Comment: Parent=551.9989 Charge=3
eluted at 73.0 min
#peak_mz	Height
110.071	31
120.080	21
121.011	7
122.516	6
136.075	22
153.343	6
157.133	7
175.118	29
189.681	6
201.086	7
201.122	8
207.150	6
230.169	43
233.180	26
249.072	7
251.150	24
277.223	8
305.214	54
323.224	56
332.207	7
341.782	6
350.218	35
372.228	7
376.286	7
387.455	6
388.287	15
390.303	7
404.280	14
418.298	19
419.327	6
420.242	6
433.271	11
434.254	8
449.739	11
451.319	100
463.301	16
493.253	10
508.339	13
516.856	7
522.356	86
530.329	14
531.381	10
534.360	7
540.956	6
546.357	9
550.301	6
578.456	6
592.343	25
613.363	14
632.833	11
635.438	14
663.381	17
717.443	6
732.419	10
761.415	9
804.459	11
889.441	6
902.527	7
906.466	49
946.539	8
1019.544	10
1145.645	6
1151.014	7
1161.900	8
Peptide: IHVLEAQDLIAK(tmtpro) 0.99
Modifications: a TMTpro tag on K12; Formula: C69[13C]7H129N17[15N]2O21; Theoretical neutral mass: 1652.9786 Da; Mass error: -2.2 ppm; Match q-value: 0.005; Neutral mass: 1652.975 Da; Stretches of unproven order: I1-H2, Q7-D8
Explained peaks:
y1	451.32
y2	522.36
intact tag	305.21
b8	906.47
b3	350.22
H immonium	110.07
b5	592.34
b2	251.15
b6	663.38
b4	463.30
y3	635.44
b9	1019.54
b3-H2O	332.21
b8-NH3	889.44

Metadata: Sample: Homo sapiens. Cleavage enzyme: trypsin. How were the spectra acquired? On Orbitrap Exploris 480, using HCD.